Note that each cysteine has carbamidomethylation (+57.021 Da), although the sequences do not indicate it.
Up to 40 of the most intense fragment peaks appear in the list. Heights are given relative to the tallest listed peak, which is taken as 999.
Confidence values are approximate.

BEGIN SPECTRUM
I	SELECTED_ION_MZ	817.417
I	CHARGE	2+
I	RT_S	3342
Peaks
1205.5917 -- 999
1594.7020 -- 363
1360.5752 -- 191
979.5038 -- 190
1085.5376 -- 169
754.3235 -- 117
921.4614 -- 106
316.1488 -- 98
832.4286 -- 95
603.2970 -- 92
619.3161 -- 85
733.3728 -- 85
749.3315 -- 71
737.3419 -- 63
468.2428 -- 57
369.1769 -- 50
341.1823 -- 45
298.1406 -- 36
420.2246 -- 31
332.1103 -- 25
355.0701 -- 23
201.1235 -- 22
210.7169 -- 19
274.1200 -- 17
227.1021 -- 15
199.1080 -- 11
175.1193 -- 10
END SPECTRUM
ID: LSDLPEFVNAQCIK (0.99)
Molecular formula: C72H116N18O23S | Share of listed intensity explained: 58% | Bond coverage: 8 of 13 | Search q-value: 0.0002
Assignments: {"199.11": "PE-CO internal", "201.12": "b2", "227.10": "PE internal", "274.12": "CI internal", "298.14": "b3-H2O", "316.15": "b3", "420.22": "y3", "603.30": "y10++", "619.32": "y5", "733.37": "y6", "832.43": "y7", "979.50": "y8", "1205.59": "y10"}

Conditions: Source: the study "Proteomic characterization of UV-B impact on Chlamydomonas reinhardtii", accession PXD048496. The specimen is from Chlamydomonas reinhardtii. Enzyme: trypsin. These spectra were measured on Q Exactive HF.